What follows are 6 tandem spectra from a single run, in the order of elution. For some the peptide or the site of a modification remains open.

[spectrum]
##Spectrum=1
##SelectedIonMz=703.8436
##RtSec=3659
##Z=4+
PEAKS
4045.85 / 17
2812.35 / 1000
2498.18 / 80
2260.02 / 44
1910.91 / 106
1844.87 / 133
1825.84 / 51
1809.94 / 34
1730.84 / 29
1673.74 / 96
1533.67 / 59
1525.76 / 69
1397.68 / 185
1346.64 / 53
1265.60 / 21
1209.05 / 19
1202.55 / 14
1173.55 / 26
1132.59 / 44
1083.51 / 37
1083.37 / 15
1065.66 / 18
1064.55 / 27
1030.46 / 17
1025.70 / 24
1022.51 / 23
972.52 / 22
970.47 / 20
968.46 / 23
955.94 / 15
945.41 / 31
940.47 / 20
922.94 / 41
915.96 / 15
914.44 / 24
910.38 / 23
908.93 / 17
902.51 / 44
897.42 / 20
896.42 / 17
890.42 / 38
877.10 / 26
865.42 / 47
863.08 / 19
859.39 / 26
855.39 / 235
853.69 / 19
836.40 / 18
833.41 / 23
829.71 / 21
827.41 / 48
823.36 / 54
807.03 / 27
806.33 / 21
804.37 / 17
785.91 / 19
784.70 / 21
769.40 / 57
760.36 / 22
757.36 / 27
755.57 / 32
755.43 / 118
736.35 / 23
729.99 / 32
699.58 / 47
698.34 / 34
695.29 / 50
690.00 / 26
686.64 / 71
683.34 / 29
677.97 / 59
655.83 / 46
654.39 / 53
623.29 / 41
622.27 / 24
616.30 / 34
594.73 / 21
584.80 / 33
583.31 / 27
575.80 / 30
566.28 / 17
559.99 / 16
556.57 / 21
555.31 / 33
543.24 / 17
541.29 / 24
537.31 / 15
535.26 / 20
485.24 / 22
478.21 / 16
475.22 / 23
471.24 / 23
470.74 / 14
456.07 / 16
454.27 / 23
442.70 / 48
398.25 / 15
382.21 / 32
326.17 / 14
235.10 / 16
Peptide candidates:
1. ADEARPNTIDFGKDDQHFTVTGLHK, 0.90
Fragment annotation:
* 454.27 = y4
* 537.31 = y5-H2O
* 543.24 = b5
* 575.80 = y10-NH3++
* 654.39 = y6
* 686.64 = b18+++
* 699.58 = p-NH3++++
* 755.43 = y7
* 757.36 = b14-NH3++
* 823.36 = b15++
* 855.39 = b8
* 865.42 = y15++
* 902.51 = y8
* 914.44 = y24+++
* 922.94 = y16++
* 955.94 = b17++
* 968.46 = b9
* 970.47 = y17-H2O++
* 1083.51 = b10
* 1265.60 = y11-NH3
* 1397.68 = y12
* 1525.76 = y13
* 1844.87 = y16
* 2812.35 = p

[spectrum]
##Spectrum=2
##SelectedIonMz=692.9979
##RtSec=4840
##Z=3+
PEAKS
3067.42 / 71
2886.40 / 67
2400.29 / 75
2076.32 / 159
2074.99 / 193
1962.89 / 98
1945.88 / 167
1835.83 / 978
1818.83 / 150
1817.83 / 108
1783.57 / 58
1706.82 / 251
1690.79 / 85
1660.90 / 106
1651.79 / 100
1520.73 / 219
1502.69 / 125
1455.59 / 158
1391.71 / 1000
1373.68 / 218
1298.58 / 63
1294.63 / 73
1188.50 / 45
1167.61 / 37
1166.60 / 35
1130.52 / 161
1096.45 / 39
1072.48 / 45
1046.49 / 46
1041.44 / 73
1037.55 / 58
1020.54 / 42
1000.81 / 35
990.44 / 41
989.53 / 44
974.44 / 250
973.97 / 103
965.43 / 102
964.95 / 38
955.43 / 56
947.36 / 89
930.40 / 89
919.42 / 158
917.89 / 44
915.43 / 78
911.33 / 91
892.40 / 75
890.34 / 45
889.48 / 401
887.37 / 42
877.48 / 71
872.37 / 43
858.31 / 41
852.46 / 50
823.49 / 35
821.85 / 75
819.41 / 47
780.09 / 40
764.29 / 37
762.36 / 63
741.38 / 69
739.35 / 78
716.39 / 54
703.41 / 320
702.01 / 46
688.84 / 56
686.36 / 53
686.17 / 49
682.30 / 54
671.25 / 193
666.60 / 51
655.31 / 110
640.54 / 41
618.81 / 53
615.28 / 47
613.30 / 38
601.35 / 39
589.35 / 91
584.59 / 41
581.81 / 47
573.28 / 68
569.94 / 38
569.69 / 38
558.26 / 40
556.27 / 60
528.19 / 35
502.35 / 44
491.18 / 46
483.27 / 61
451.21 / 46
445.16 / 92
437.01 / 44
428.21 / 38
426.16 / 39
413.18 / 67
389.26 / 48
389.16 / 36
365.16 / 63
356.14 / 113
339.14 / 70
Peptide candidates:
1. IQEGEEPEEFWNSLGGKK, 0.99
Fragment annotation:
* 356.14 = internal EEP
* 389.26 = y4
* 428.21 = b4
* 445.16 = internal EGEE
* 655.31 = y17+++
* 703.41 = y7
* 889.48 = y8
* 1041.44 = b9
* 1188.50 = b10
* 1294.63 = y11
* 1373.68 = y12-H2O
* 1391.71 = y12
* 1520.73 = y13
* 1706.82 = y15
* 1817.83 = y16-H2O
* 1818.83 = y16-NH3
* 1835.83 = y16
* 1945.88 = y17-H2O

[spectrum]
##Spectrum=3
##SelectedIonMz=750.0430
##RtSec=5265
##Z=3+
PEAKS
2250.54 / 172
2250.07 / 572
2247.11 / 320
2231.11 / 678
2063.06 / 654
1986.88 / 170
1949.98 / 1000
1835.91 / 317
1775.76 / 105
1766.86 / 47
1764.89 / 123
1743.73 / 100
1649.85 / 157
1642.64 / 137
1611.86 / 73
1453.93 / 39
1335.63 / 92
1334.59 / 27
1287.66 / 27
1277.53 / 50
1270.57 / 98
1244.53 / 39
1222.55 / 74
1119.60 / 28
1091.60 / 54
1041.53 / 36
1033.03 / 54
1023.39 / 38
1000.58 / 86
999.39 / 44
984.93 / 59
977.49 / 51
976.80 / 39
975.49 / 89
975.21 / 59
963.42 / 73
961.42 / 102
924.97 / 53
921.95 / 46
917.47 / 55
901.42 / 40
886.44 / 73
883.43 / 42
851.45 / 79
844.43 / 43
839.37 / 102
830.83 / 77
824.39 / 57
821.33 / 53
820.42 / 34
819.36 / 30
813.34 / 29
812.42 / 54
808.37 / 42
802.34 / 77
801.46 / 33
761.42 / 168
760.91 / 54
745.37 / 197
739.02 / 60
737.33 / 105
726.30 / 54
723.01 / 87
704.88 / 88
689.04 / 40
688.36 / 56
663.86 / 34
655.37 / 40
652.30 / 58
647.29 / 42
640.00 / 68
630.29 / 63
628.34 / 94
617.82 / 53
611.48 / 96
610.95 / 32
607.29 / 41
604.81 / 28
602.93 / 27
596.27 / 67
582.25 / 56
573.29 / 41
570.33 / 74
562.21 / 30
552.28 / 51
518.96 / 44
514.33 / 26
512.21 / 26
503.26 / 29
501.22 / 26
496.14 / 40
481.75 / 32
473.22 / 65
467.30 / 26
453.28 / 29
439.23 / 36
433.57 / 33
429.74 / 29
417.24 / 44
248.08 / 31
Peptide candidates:
1. GQLNADEISLRPAQSFLM[Oxidation]NK, 0.90
Fragment annotation:
* 582.25 = b6-NH3
* 688.36 = y18+++
* 760.91 = y13++
* 824.39 = b8-NH3
* 883.43 = y7
* 975.49 = y17++
* 1041.53 = b10
* 1649.85 = y14
* 1764.89 = y15
* 1835.91 = y16
* 1949.98 = y17
* 2063.06 = y18

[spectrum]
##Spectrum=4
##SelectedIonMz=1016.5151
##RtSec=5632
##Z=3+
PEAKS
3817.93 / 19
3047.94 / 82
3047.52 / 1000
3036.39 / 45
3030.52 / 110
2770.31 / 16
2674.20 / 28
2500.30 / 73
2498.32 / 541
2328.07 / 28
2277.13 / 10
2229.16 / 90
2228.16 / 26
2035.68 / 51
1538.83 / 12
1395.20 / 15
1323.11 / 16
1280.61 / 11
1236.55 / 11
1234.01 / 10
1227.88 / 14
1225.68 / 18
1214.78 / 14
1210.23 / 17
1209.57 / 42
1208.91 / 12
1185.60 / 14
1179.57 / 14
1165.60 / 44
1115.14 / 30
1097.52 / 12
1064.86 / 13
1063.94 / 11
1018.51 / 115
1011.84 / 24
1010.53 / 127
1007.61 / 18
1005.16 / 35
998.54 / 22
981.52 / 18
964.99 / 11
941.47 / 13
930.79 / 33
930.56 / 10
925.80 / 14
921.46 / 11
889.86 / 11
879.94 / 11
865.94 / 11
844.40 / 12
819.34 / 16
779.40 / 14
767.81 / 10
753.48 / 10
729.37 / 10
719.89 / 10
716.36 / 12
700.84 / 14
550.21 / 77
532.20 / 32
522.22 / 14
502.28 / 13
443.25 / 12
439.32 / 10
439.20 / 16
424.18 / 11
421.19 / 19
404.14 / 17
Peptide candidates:
1. EEYQPATPGLGM[Oxidation]FVEVKDPEDKVILAR, 0.60
Fragment annotation:
* 404.14 = b3-H2O
* 522.22 = a4
* 532.20 = b4-H2O
* 550.21 = b4
* 819.34 = b7
* 981.52 = y17++
* 1010.53 = p-H2O+++
* 1165.60 = y21++
* 1395.20 = y25++
* 2229.16 = y20
* 2498.32 = y23
* 3047.52 = p

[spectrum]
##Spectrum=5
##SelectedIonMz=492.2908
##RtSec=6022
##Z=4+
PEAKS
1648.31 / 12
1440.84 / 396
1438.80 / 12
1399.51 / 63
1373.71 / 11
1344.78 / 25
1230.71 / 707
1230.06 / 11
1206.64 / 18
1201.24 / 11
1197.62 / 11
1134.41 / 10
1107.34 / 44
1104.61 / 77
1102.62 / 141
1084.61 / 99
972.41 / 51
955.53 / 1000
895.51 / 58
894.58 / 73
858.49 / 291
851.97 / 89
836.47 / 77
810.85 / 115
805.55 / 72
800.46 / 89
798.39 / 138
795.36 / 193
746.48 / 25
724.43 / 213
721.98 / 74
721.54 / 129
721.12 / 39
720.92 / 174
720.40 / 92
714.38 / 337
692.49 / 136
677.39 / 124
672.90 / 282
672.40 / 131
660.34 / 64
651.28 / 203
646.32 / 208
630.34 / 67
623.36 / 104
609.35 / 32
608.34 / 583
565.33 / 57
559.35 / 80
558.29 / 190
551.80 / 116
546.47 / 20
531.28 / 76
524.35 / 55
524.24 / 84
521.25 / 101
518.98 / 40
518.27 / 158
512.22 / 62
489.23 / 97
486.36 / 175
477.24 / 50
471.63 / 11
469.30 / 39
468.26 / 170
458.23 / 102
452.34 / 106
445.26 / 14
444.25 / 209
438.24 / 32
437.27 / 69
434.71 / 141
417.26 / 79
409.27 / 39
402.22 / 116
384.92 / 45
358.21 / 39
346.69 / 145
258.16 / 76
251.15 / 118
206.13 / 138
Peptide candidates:
1. EAVILPIKFPHLFTGKR, 0.90
Fragment annotation:
* 444.25 = y4-NH3
* 551.80 = y9++
* 672.40 = y11++
* 720.92 = y12++
* 858.49 = y7
* 955.53 = y8
* 1084.61 = y9-H2O
* 1102.62 = y9
* 1230.71 = y10
* 1440.84 = y12

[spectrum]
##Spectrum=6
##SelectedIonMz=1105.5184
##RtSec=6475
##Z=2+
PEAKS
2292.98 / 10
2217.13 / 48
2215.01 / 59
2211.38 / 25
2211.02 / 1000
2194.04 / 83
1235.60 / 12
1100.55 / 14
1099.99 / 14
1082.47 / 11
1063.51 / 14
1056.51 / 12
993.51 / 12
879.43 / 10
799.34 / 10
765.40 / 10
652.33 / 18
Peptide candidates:
1. TPDGTENGDFLALDLGGTNFR, 0.60
Fragment annotation:
* 879.43 = y8

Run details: Taxon: Homo sapiens. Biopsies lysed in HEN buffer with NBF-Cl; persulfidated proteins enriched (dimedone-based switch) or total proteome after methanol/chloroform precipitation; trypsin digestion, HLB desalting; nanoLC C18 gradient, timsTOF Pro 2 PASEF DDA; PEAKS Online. Recorded for this sample: material: esophageal biopsy. The peptides come from proteins digested with trypsin. Instrument for these spectra: timsTOF Pro 2.